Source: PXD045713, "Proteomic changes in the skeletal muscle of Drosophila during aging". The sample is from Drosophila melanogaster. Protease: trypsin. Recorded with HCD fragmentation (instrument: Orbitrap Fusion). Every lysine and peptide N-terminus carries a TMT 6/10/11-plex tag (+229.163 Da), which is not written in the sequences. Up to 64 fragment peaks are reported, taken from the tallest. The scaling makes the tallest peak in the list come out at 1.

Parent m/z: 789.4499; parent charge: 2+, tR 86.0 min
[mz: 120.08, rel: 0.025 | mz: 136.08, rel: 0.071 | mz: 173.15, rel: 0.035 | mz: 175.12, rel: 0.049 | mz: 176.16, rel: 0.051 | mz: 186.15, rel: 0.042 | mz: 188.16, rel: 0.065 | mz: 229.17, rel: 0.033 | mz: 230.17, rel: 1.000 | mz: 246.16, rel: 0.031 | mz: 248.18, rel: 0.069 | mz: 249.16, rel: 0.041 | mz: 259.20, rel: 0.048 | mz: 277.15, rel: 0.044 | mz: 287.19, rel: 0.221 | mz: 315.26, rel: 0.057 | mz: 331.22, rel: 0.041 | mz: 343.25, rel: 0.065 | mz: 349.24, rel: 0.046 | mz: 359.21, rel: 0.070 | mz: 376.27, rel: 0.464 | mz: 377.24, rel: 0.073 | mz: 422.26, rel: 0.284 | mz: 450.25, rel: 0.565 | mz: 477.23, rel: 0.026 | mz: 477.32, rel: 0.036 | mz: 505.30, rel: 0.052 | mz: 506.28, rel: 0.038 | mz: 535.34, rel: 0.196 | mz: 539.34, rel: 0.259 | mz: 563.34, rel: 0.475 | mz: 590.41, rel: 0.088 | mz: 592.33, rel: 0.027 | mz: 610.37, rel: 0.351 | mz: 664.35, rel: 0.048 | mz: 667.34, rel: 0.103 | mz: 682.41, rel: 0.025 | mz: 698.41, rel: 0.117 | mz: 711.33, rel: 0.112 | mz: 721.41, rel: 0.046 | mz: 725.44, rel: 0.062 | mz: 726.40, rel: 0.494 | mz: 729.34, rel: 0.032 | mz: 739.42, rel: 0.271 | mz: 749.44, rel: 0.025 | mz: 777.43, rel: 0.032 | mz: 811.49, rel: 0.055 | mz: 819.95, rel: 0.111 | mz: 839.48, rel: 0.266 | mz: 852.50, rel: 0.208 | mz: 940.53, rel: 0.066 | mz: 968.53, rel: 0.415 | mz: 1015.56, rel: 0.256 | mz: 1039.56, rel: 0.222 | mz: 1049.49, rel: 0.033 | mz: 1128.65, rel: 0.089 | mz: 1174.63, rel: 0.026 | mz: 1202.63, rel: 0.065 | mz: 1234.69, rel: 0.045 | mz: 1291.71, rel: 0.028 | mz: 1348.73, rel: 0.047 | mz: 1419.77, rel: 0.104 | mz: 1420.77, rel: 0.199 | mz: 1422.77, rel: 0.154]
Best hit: GYIYLEAYK
Probability correct: 99%
Mods: only the fixed ones; Elemental formula: C71[13C]8H118N12[15N]2O19; Calculated mass: 1576.8907 Da; Mass error: -3.4 ppm; Intensity explained: 76%; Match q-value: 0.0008; Source protein: Transcription elongation factor SPT5 (Spt5, Q9V460); Location: 260-268; Protein's organism: Drosophila melanogaster
Marked peaks:
[mz: 120.08, rel: 0.025, ann: ? | mz: 136.08, rel: 0.071, ann: imm Y | mz: 173.15, rel: 0.035, ann: ? | mz: 175.12, rel: 0.049, ann: ? | mz: 176.16, rel: 0.051, ann: ? | mz: 186.15, rel: 0.042, ann: ? | mz: 188.16, rel: 0.065, ann: ? | mz: 229.17, rel: 0.033, ann: ? | mz: 230.17, rel: 1.000, ann: whole tag | mz: 246.16, rel: 0.031, ann: ? | mz: 248.18, rel: 0.069, ann: ? | mz: 249.16, rel: 0.041, ann: internal YI-28 | mz: 259.20, rel: 0.048, ann: a1 | mz: 277.15, rel: 0.044, ann: internal YI | mz: 287.19, rel: 0.221, ann: b1 | mz: 315.26, rel: 0.057, ann: ? | mz: 331.22, rel: 0.041, ann: ? | mz: 343.25, rel: 0.065, ann: ? | mz: 349.24, rel: 0.046, ann: ? | mz: 359.21, rel: 0.070, ann: ? | mz: 376.27, rel: 0.464, ann: y1 | mz: 377.24, rel: 0.073, ann: ? | mz: 422.26, rel: 0.284, ann: a2 | mz: 450.25, rel: 0.565, ann: b2 | mz: 477.23, rel: 0.026, ann: internal YLEA | mz: 477.32, rel: 0.036, ann: ? | mz: 505.30, rel: 0.052, ann: ? | mz: 506.28, rel: 0.038, ann: ? | mz: 535.34, rel: 0.196, ann: a3 | mz: 539.34, rel: 0.259, ann: y2 | mz: 563.34, rel: 0.475, ann: b3 | mz: 590.41, rel: 0.088, ann: ? | mz: 592.33, rel: 0.027, ann: ? | mz: 610.37, rel: 0.351, ann: y3 | mz: 664.35, rel: 0.048, ann: ? | mz: 667.34, rel: 0.103, ann: ? | mz: 682.41, rel: 0.025, ann: ? | mz: 698.41, rel: 0.117, ann: a4 | mz: 711.33, rel: 0.112, ann: ? | mz: 721.41, rel: 0.046, ann: y4-18 | mz: 725.44, rel: 0.062, ann: ? | mz: 726.40, rel: 0.494, ann: b4 | mz: 729.34, rel: 0.032, ann: ? | mz: 739.42, rel: 0.271, ann: y4 | mz: 749.44, rel: 0.025, ann: ? | mz: 777.43, rel: 0.032, ann: ? | mz: 811.49, rel: 0.055, ann: a5 | mz: 819.95, rel: 0.111, ann: ? | mz: 839.48, rel: 0.266, ann: b5 | mz: 852.50, rel: 0.208, ann: y5 | mz: 940.53, rel: 0.066, ann: a6 | mz: 968.53, rel: 0.415, ann: b6 | mz: 1015.56, rel: 0.256, ann: y6 | mz: 1039.56, rel: 0.222, ann: b7 | mz: 1049.49, rel: 0.033, ann: ? | mz: 1128.65, rel: 0.089, ann: y7 | mz: 1174.63, rel: 0.026, ann: a8 | mz: 1202.63, rel: 0.065, ann: b8 | mz: 1234.69, rel: 0.045, ann: ? | mz: 1291.71, rel: 0.028, ann: y8 | mz: 1348.73, rel: 0.047, ann: ? | mz: 1419.77, rel: 0.104, ann: ? | mz: 1420.77, rel: 0.199, ann: ? | mz: 1422.77, rel: 0.154, ann: ?]